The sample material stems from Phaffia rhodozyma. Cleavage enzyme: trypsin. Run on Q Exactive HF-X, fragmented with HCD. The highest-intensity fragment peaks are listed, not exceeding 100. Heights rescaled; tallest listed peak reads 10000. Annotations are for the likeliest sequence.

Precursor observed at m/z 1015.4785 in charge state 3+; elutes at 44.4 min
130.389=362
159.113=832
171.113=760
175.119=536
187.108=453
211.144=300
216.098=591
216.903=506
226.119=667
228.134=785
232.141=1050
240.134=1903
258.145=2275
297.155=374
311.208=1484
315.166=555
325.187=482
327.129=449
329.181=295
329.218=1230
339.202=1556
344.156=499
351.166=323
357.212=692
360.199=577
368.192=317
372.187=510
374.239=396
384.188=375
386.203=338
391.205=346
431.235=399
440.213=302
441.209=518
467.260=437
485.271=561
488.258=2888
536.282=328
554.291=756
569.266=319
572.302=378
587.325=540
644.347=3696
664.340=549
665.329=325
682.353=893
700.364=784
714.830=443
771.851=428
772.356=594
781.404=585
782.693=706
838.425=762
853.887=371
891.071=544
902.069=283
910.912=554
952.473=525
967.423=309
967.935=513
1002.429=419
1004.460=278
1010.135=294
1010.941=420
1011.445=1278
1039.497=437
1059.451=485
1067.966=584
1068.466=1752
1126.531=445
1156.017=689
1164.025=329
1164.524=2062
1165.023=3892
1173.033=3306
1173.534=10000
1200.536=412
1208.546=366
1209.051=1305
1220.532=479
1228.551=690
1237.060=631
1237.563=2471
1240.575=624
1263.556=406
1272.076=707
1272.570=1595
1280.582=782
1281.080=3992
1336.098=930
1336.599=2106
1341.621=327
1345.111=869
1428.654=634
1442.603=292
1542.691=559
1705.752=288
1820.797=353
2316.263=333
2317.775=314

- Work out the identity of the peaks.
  [(159.11, "internal SV-CO"), (171.11, "b2"), (175.12, "y1"), (187.11, "internal SV"), (211.14, "internal PL"), (216.10, "internal QS"), (226.12, "internal GAP"), (228.13, "internal VQ"), (232.14, "y2"), (240.13, "b3-H2O"), (258.15, "b3"), (297.16, "internal SVQ-H2O"), (315.17, "internal SVQ"), (325.19, "internal PLN"), (329.22, "a4"), (339.20, "b4-H2O"), (344.16, "internal QSGA"), (357.21, "b4"), (360.20, "y3"), (372.19, "internal GSVQ"), (391.21, "y8++"), (431.24, "y4"), (467.26, "b5-H2O"), (485.27, "b5"), (488.26, "y5"), (554.29, "b6-H2O"), (572.30, "b6"), (587.33, "y6"), (644.35, "y7"), (682.35, "b8-H2O"), (700.36, "b8"), (714.83, "y15++"), (771.85, "y16++"), (772.36, "y16++ iso1"), (781.40, "y8"), (838.43, "y9"), (952.47, "y10"), (967.42, "y19++"), (1002.43, "y20-NH3++"), (1010.94, "y20++"), (1039.50, "y11"), (1059.45, "y21-NH3++"), (1067.97, "y21++"), (1126.53, "y12"), (1164.03, "y23-H2O++"), (1164.52, "y23-NH3++"), (1165.02, "y23-NH3++ iso1"), (1173.03, "y23++"), (1208.55, "y24++"), (1220.53, "b25-H2O++"), (1228.55, "y25-NH3++"), (1237.06, "y25++"), (1240.58, "y13"), (1272.08, "y26-NH3++"), (1272.57, "y26-NH3++ iso1"), (1280.58, "y26++"), (1336.10, "y27-NH3++"), (1336.60, "y27-NH3++ iso1"), (1341.62, "y14"), (1428.65, "y15"), (1542.69, "y16"), (1705.75, "y17")]

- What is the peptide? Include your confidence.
  LGSVQSGAPLNSNNYNSTNSSNGHGVGAQGR
Confidence: firm, 99%

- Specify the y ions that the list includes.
  y1, y2, y3, y4, y5, y6, y7, y8, y9, y10, y11, y12, y13, y14, y15, y16, y17, y19, y20, y21, y23, y24, y25 and y26.

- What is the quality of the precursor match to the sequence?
  Calculation gives m/z 1015.4770, hence an error of +1.5 ppm.

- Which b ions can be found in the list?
  b2, b3, b4, b5, b6 and b8.